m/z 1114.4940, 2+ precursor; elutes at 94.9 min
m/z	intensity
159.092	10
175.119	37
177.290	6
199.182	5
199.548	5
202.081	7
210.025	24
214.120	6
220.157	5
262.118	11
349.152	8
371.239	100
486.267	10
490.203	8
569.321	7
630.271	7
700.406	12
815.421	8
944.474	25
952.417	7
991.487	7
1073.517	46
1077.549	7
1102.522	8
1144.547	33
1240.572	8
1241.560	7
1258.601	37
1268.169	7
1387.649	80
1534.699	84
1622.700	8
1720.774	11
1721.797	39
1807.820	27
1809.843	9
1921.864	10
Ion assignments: y1 +R (175.119); y3 +PV (371.239); y4 +D (486.267); y6 +LT (700.406); y7 +D (815.421); y8 +E (944.474); y9 +E (1073.517); y10 +A (1144.547); y11 +N (1258.601); y12 +E (1387.649); y13 +F (1534.699); y14 +W (1720.774); y15 +S (1807.820); y11-H2O (1240.572); y11-NH3 (1241.560); imm(W) (159.092)
Proposed peptides:
  SAFN(deam)SWFENAEEDLTDPVR (confidence 0.65)
  SAFNSWFENAEEDLTDPVR via the M+1 peak (confidence 0.35)
A deamidated peptide is hard to tell from a heavier isotope of the unmodified one.
Observed mass: 2226.973 Da

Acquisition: Origin (species): Homo sapiens. Ion dissociation was performed by HCD.